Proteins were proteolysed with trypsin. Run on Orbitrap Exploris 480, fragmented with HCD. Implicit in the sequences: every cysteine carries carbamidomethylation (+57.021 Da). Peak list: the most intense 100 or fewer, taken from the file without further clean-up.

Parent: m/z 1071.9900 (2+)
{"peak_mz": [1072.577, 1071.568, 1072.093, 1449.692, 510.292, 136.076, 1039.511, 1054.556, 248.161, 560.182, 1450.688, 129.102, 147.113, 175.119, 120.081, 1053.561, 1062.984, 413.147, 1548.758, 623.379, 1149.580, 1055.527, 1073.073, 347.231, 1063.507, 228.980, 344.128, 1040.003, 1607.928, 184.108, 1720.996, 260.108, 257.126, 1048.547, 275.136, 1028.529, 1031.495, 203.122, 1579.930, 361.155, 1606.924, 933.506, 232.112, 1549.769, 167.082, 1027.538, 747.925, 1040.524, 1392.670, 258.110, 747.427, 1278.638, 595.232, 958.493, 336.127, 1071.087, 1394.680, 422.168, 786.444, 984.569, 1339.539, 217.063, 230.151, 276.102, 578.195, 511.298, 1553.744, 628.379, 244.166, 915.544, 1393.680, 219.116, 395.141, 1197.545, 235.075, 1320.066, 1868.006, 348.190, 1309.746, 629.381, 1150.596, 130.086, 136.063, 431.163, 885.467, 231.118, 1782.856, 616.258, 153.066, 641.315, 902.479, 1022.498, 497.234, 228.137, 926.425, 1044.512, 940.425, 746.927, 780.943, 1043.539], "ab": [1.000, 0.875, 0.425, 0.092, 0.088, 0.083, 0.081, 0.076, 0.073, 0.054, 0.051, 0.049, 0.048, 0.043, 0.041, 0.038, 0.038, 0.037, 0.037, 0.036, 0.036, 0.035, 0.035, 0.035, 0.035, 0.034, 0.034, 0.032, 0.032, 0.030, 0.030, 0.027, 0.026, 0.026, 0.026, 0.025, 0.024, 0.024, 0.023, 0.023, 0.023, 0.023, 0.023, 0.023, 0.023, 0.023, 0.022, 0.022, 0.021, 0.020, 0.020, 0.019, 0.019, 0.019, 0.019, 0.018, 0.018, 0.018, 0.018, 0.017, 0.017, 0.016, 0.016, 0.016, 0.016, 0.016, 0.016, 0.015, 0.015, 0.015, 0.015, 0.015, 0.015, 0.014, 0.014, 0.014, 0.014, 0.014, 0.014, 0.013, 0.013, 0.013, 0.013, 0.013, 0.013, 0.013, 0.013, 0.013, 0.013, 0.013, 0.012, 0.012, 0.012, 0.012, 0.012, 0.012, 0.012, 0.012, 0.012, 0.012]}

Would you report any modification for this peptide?
Yes, it is modified: oxidation on M5.

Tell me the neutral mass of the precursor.
2141.965 Da, the result of (m/z minus 1.00728) times 2.

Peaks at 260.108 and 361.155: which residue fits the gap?
The two peaks differ by 101.047; this matches threonine (T), residue mass 101.048.

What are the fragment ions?
y1 = 147.113, y2 = 248.161, y3 = 347.231, y4 = 510.292, y5 = 623.379, y6 = 786.444, y7 = 933.506, y8 = 1048.547, y9 = 1149.580, y10 = 1278.638, y11 = 1392.670, y12 = 1449.692, y13 = 1548.758, y15 = 1782.856, b2 = 260.108, b3 = 361.155, b5 = 595.232, y1-H2O = 129.102, y1-NH3 = 130.086, y2-H2O = 230.151, y8-NH3 = 1031.495, b3-NH3 = 344.128, b4-NH3 = 431.163, b5-NH3 = 578.195, b12-H2O = 1339.539, a2 = 232.112, prec-H2O++ = 1062.984, internal SM(ox)-H2O = 217.063, internal SM(ox) = 235.075, imm F = 120.081, imm Y = 136.076, y4 isotope = 511.298, y11 isotope = 1393.680, y11 2nd isotope = 1394.680, y12 isotope = 1450.688, y13 isotope = 1549.769

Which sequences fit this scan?
1) QMTSM(ox)VGNETDFYLYVTK (secure)

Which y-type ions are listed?
y1, y2, y3, y4, y5, y6, y7, y8, y9, y10, y11, y12, y13 and y15.

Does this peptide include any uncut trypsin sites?
Count: 0.

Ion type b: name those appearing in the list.
b2, b3 and b5.

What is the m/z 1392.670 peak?
The identity of the m/z 1392.670 peak is y11: the last 11 residues (NETDFYLYVTK), charge 1+.